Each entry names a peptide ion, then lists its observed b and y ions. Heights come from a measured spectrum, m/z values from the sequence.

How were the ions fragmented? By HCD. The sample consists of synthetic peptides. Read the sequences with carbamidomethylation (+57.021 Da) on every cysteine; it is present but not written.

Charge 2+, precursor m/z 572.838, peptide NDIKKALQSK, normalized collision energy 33
147.113;0.20 y1
230.077;0.96 b2
234.145;0.54 y2
337.713;0.01 y6^2+
343.161;0.46 b3
362.203;0.16 y3
401.761;0.15 y7^2+
456.269;0.01 b8^2+
458.303;1.00 y8^2+
471.256;0.01 b4
475.287;0.18 y4
499.785;0.05 b9^2+
515.816;0.32 y9^2+
546.325;0.50 y5
599.351;0.09 b5
670.388;0.10 b6
674.420;0.82 y6
783.472;0.10 b7
802.515;0.72 y7
911.531;0.15 b8
915.599;0.19 y8
998.563;0.05 b9
1030.625;0.02 y9

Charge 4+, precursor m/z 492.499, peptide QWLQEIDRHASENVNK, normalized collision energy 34
147.113;1.00 y1
261.156;0.59 y2
315.145;0.05 b2
360.224;0.14 y3
381.193;0.07 y7^2+
428.221;0.14 y11^3+
428.229;0.14 b3
471.236;0.14 y12^3+
474.267;0.23 y4
513.922;0.11 y13^3+
527.773;0.15 y9^2+
551.617;0.16 y14^3+
585.286;0.39 y10^2+
603.310;0.20 y5
639.323;0.10 b10^2+
641.829;0.38 y11^2+
682.839;0.06 b11^2+
690.342;0.36 y6
706.350;0.63 y12^2+
761.379;0.17 y7
770.379;0.30 y13^2+
898.438;0.06 y8

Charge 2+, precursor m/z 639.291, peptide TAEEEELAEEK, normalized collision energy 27
147.113;0.07 y1
173.092;0.94 b2
276.155;0.17 y2
302.135;0.27 b3
405.198;0.21 y3
424.206;0.01 y7^2+
431.177;0.12 b4
476.235;0.43 y4
488.727;0.01 y8^2+
553.248;0.08 y9^2+
560.220;0.05 b5
588.767;0.04 y10^2+
589.319;0.26 y5
689.262;0.05 b6
718.362;0.30 y6
802.346;0.05 b7
847.404;0.43 y7
873.384;0.03 b8
976.447;0.64 y8
1002.426;0.02 b9
1105.490;1.00 y9
1176.527;0.09 y10

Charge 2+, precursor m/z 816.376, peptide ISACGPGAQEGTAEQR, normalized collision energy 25
175.119;0.11 y1
201.123;0.07 b2
272.160;0.05 b3
303.178;0.24 y2
432.191;0.25 b4
432.220;0.16 y3
489.213;0.16 b5
503.257;0.19 y4
572.273;0.50 y11^2+
586.265;0.01 b6
600.784;0.49 y12^2+
604.305;0.08 y5
643.287;0.05 b7
661.326;0.42 y6
680.799;1.00 y13^2+
714.324;0.18 b8
716.318;0.86 y14^2+
759.834;0.36 y15^2+
790.369;0.41 y7
842.383;0.12 b9
918.428;0.51 y8
971.425;0.12 b10
989.465;0.16 y9
1028.447;0.02 b11
1046.486;0.10 y10
1129.494;0.04 b12
1143.539;0.71 y11
1200.560;0.72 y12
1329.574;0.05 b14
1360.591;0.10 y13
1431.628;0.04 y14
1457.633;0.03 b15
1518.660;0.02 y15

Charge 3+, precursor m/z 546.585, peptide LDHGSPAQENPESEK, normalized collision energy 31
147.113;0.21 y1
229.118;0.23 b2
276.155;0.33 y2
295.145;0.37 y5^2+
304.145;0.29 b6^2+
339.664;0.18 b7^2+
363.187;0.20 y3
403.693;0.22 b8^2+
468.215;0.42 b9^2+
492.230;0.22 y4
510.231;0.43 b5
525.236;0.32 b10^2+
589.283;1.00 y5
678.321;0.64 b7
703.326;0.53 y6
705.318;0.28 y13^2+
806.379;0.48 b8
832.368;0.53 y7
935.422;0.66 b9
960.427;0.10 y8

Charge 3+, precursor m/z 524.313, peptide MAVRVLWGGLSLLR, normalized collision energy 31
175.119;0.16 y1
203.085;0.09 b2
279.165;0.04 b5^2+
288.203;0.12 y2
301.205;0.04 y5^2+
335.707;0.03 b6^2+
401.287;0.16 y3
428.747;0.07 b7^2+
451.266;0.04 y8^2+
457.257;0.12 b8^2+
485.768;0.03 b9^2+
488.319;0.84 y4
542.310;0.02 b10^2+
557.323;0.16 b5
601.403;0.12 y5
635.393;0.08 y11^2+
658.425;0.27 y6
670.407;0.63 b6
684.927;0.66 y12^2+
715.446;0.91 y7
720.446;1.00 y13^2+
856.486;0.15 b7
901.525;0.24 y8
913.508;0.08 b8
970.529;0.31 b9
1014.609;0.02 y9
1083.613;0.04 b10

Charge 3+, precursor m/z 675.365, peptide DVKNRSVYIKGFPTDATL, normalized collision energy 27
132.102;0.39 y1
215.103;0.07 b2
233.150;0.67 y2
400.225;0.04 b7^2+
481.756;0.04 b8^2+
538.298;0.06 b9^2+
602.346;0.13 b10^2+
630.857;0.05 b11^2+
700.374;0.04 b6
704.391;0.27 b12^2+
799.442;0.05 b7
803.441;0.09 b14^2+
860.954;0.41 b15^2+
896.473;1.00 b16^2+
905.497;0.05 y16^2+
946.997;0.45 b17^2+
962.505;0.09 b8
1075.589;0.25 b9

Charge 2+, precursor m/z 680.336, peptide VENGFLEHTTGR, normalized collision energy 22
175.119;0.02 y1
229.118;0.17 b2
232.140;0.05 y2
333.188;0.08 y3
343.161;0.05 b3
400.183;0.04 b4
434.236;0.16 y4
480.749;0.02 y8^2+
509.259;0.07 y9^2+
547.251;0.08 b5
566.281;1.00 y10^2+
571.295;0.28 y5
630.802;0.28 y11^2+
660.335;0.05 b6
700.337;0.31 y6
789.378;0.05 b7
813.421;0.31 y7
926.437;0.08 b8
960.490;0.09 y8
1017.511;0.15 y9
1027.484;0.05 b9
1128.532;0.03 b10
1131.554;0.17 y10

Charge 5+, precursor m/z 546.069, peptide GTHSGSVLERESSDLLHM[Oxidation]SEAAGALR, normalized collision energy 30
159.076;0.02 b2
175.119;0.10 y1
180.124;0.03 y3^2+
208.634;0.05 y4^2+
244.153;0.06 y5^2+
288.203;0.21 y2
296.135;0.07 b3
359.240;0.14 y3
383.167;0.04 b4
416.262;1.00 y4
487.299;0.32 y5
527.221;0.03 b6
529.756;0.01 y10^2+
558.336;0.15 y6
602.631;0.07 b17^3+
620.799;0.02 b12^2+
626.289;0.05 b7
651.643;0.14 b18^3+
663.322;0.03 y18^3+
664.315;0.01 b13^2+
680.653;0.18 b19^3+
700.354;0.03 y13^2+
701.016;0.05 y19^3+
721.829;0.21 b14^2+
723.667;0.31 b20^3+
747.346;0.21 b21^3+
774.410;0.01 y8
778.371;0.09 b15^2+
834.913;0.08 b16^2+
903.442;0.03 b17^2+
929.957;0.02 y17^2+

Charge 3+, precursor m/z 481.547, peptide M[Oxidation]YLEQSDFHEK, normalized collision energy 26
147.113;0.19 y1
207.111;0.06 y3^2+
276.155;0.27 y2
280.645;0.55 y4^2+
311.106;0.43 b2
338.158;0.17 y5^2+
381.674;0.39 y6^2+
413.214;0.40 y3
424.190;0.47 b3
445.704;0.25 y7^2+
510.225;0.54 y8^2+
553.233;0.34 b4
560.283;0.70 y4
566.767;1.00 y9^2+
584.242;0.02 b9^2+
648.299;0.33 y10^2+
675.310;0.60 y5
681.291;0.09 b5
762.342;0.95 y6
883.350;0.02 b7
890.400;0.27 y7
1019.443;0.18 y8
1030.419;0.06 b8
1132.527;0.02 y9